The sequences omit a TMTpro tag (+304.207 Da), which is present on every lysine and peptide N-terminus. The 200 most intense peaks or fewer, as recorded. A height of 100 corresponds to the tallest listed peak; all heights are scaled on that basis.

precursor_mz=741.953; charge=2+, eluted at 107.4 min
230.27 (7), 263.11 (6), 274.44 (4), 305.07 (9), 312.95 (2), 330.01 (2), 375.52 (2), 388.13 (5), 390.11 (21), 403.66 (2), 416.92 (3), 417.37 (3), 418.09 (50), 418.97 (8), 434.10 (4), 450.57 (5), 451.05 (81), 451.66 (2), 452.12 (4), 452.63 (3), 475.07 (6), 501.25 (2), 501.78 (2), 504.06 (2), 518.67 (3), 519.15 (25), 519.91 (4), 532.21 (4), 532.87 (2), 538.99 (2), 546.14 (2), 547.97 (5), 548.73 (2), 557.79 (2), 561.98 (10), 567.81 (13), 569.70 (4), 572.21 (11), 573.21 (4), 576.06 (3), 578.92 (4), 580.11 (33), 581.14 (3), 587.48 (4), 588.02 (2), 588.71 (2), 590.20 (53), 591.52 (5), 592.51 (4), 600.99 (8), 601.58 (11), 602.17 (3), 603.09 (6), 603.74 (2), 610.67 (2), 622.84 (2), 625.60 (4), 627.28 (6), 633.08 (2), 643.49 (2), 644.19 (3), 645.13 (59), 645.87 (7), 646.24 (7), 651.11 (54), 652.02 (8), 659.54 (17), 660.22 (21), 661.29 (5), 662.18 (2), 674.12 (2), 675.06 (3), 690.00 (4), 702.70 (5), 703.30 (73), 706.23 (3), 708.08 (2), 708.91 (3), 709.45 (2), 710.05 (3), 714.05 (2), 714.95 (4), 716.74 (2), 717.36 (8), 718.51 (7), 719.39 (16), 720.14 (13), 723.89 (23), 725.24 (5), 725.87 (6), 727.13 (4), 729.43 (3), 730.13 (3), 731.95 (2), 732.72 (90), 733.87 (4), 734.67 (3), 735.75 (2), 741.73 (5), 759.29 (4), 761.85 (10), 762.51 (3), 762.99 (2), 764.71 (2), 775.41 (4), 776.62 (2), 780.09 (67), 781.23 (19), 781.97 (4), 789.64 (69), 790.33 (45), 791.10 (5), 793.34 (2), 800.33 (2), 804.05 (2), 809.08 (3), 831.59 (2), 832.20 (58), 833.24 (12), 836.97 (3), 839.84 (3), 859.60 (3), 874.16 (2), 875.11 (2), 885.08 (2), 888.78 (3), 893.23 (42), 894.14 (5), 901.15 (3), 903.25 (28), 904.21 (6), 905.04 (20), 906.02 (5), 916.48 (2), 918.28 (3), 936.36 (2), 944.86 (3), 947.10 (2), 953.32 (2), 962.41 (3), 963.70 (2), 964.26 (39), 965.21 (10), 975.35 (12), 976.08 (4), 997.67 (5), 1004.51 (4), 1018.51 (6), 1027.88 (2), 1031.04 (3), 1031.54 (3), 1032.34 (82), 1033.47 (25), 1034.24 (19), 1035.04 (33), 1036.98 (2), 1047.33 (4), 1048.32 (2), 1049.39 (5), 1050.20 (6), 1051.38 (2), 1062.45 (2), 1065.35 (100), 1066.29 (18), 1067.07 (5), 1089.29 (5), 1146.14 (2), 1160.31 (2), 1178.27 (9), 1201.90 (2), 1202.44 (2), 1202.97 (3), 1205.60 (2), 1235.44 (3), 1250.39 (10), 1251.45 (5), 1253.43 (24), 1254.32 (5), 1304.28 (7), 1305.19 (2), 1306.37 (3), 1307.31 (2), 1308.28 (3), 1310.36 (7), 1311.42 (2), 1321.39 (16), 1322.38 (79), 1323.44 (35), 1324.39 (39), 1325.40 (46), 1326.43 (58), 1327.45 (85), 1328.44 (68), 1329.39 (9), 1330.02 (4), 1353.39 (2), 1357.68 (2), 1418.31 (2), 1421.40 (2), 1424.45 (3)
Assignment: LTAIEAEK
P(correct): 99%
Mods: only the fixed ones | Matched intensity: 43% | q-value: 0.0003 | Precursor neutral mass: 1481.891 Da
Identified fragments: y1 = 451.05; y2 = 580.11; y3 = 651.11; y4 = 780.09; y5 = 893.23; y6 = 964.26; y7 = 1065.35; b1 = 418.09; b2 = 519.15; b3 = 590.20; b4 = 703.30; b5 = 832.20; b6 = 903.25; b7 = 1032.34; y7-H2O = 1047.33; b3-H2O = 572.21; a1 = 390.11; precursor-H2O^2 = 732.72; b1 iso1 = 418.97; b3-H2O iso1 = 573.21; y2 iso1 = 581.14; y3 iso1 = 652.02; y4 iso1 = 781.23; b5 iso1 = 833.24; y5 iso1 = 894.14; b6 iso1 = 904.21; y6 iso1 = 965.21; b7 iso1 = 1033.47; y7 iso1 = 1066.29

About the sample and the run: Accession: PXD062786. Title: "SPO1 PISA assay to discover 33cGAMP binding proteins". Sample source (organism): Bacillus phage SPO1. The sample: material: phage-infected cell lysate; extract: soluble protein after heat treatment (PISA); multiplexed conditions: buffer control, 3′3′-cGAMP 200 µM, 3′3′-cGG 200 µM; heat gradient 48–58 °C. The peptides come from proteins digested with trypsin. The measurements used Orbitrap Eclipse as the mass spectrometer and CID for fragmentation. MS2 resolution: low (0.5 m/z tolerance).